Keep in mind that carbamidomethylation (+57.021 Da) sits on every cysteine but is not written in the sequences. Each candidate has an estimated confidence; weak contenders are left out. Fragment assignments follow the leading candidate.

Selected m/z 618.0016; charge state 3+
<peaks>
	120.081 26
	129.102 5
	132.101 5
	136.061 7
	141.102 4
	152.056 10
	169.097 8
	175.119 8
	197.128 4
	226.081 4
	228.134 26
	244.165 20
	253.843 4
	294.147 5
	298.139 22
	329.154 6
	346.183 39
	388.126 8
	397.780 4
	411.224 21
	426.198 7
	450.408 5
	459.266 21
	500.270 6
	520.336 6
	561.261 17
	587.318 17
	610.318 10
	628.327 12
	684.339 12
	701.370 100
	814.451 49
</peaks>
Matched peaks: 175.119 [y1 +R] | 346.183 [y3 +GN] | 459.266 [y4 +I] | 587.318 [y5 +Q] | 701.370 [y6 +N] | 814.451 [y7 +I] | 628.327 [b6] | 329.154 [y3-NH3] | 684.339 [y6-NH3] | 226.081 [b2-H2O] | 610.318 [b6-H2O] | 141.102 [internal PA-CO] | 169.097 [internal PA] | 228.134 [internal IN] | 298.139 [internal PAE] | 411.224 [internal LPAE]
Peptide: QDLASLPAELINQIGNR
Posterior probability: 90%
PTMs: none; Formula: C79H134N24O27; Error: -1.1 ppm; Share of listed intensity explained: 72%; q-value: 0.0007; Protein match: Nucleus accumbens-associated protein 1 (NACC1, Q96RE7); Species: Homo sapiens; Precursor neutral mass: 1850.983 Da; Residues the ladder does not order: Q1-L6, P7-L10, G15-N16

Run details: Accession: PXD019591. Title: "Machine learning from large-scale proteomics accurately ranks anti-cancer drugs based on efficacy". The analysed material came from Homo sapiens. The enzyme used for digestion was trypsin. MS used: Q Exactive Plus.